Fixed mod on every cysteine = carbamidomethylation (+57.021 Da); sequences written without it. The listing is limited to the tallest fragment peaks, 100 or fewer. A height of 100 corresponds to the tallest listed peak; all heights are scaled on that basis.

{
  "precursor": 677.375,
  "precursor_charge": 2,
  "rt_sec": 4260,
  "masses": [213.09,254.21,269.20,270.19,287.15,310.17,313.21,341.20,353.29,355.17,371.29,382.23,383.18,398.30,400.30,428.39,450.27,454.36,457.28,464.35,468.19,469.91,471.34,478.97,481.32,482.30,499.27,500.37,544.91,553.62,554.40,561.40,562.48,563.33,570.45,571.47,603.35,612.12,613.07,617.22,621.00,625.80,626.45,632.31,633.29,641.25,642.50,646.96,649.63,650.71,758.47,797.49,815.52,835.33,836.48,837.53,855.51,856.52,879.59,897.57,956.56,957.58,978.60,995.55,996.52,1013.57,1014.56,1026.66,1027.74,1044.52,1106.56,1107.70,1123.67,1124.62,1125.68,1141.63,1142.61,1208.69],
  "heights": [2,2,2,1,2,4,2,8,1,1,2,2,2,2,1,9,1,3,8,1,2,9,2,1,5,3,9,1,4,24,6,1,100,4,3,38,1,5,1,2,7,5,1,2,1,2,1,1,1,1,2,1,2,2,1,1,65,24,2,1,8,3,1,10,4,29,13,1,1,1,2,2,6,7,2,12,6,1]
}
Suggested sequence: LVQGTPTSLFYK (high, 99%)
Modifications: none; Monoisotopic mass: 1352.7340 Da; Bonds covered: 9 of 11; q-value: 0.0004; Observed mass: 1352.735 Da; Termini: one end was not made by the enzyme; Order taken from the database: T7-S8, Y11-K12
Peak labels: 213.09: b2+ | 310.17: y2+ | 341.20: b3+ | 398.30: b4+ | 428.39: y7++ | 457.28: y3+ | 469.91: y8-H2O++ | 471.34: a5+ | 481.32: b5-H2O+ | 499.27: b5+ | 500.37: b5+ isotope | 562.48: y10-H2O++ | 570.45: y4+ | 571.47: y10++ | 621.00: y11++ | 758.47: y6+ | 855.51: y7+ | 856.52: y7+ isotope | 956.56: y8+ | 957.58: y8+ isotope | 995.55: y9-H2O+ | 1013.57: y9+ | 1014.56: y9+ isotope | 1123.67: y10-H2O+ | 1124.62: y10-NH3+ | 1125.68: y10-NH3+ isotope | 1141.63: y10+ | 1142.61: y10+ isotope

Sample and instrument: Organisms in this study: Mesomycoplasma hyopneumoniae 232 and Mycoplasma feriruminatoris. Sample conditions: strain: 232; material: cells; medium: Hayflick medium without glucose with 0.5% sodium pyruvate; time: 48 h growth. The proteins had been digested by trypsin. The instrument was LTQ Orbitrap Velos, and the fragmentation method was CID. The fragment scans are low resolution (about ±0.5 m/z).